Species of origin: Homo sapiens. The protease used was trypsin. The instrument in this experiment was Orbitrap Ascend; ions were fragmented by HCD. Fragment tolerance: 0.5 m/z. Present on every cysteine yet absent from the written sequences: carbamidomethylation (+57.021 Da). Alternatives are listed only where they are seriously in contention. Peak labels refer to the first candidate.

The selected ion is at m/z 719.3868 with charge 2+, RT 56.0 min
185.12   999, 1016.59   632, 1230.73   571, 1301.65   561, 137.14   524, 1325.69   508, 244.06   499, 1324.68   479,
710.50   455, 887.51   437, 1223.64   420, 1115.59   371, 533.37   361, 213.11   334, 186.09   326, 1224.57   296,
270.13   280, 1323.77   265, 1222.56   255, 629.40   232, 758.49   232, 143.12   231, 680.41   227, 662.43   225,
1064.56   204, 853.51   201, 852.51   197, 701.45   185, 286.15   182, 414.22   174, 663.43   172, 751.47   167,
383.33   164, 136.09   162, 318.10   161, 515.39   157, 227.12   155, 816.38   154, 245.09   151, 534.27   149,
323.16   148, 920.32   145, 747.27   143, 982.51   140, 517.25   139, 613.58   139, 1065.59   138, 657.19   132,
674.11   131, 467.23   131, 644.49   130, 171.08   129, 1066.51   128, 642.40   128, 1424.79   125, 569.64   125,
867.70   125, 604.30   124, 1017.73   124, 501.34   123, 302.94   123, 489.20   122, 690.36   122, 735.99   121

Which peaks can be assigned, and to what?
y1 (185.12) | y5 (629.40) | y6 (758.49) | y7 (887.51) | y8 (1016.59) | y9 (1115.59) | y10 (1230.73) | y11 (1301.65) | b3 (323.16) | b6 (680.41) | b5-H2O (533.37) | b6-H2O (662.43) | parent-H2O++ (710.50) | y8 isotope (1017.73)

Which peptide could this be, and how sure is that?
K[Label:13C(6)15N(2)]ADVEEEFLALR[Label:13C(6)15N(4)], almost certain, 99%

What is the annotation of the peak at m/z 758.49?
The peak at m/z 758.49 is the ion y6, which here means the last 6 residues (EFLALR), charge 1+.